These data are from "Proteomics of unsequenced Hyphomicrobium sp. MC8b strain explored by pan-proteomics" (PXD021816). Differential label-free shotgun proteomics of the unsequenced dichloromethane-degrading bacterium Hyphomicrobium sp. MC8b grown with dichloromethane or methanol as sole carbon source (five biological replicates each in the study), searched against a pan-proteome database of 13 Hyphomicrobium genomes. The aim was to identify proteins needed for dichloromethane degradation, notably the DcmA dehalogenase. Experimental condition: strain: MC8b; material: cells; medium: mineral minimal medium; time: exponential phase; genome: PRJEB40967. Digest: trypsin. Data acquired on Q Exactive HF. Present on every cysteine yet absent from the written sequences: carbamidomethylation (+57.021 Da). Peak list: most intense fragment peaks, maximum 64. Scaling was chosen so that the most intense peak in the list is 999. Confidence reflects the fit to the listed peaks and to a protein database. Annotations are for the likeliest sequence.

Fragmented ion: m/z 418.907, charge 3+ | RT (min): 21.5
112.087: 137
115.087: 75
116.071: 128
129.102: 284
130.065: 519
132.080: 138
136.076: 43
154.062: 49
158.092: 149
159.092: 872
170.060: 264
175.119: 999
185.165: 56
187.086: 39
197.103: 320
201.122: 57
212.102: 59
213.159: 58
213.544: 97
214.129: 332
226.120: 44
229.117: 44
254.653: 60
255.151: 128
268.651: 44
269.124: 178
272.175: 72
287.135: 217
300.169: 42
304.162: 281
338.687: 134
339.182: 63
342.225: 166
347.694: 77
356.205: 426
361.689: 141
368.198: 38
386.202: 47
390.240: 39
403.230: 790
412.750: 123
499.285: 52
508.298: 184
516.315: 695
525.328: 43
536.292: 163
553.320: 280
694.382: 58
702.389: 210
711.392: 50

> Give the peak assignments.
175.119 (y1) | 304.162 (y2) | 403.230 (y3) | 516.315 (y4) | 702.389 (y5) | 214.129 (b2) | 342.225 (b3) | 553.320 (b5) | 158.092 (y1-NH3) | 287.135 (y2-NH3) | 386.202 (y3-NH3) | 499.285 (y4-NH3) | 197.103 (b2-NH3) | 536.292 (b5-NH3) | 268.651 (b5-NH3++) | 361.689 (b6-NH3++) | 525.328 (a5) | 185.165 (internal LV-CO) | 201.122 (internal VE-CO) | 212.102 (internal PN) | 213.159 (internal LV) | 229.117 (internal VE) | 272.175 (internal WL-CO) | 300.169 (internal WL) | 112.087 (immonium R-NH3) | 159.092 (immonium W)

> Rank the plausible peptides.
GRKPNWLVER
Probability: 99%

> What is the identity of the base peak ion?
At m/z 175.119 the ion is y1, which denotes the last residue (R), charge 1+.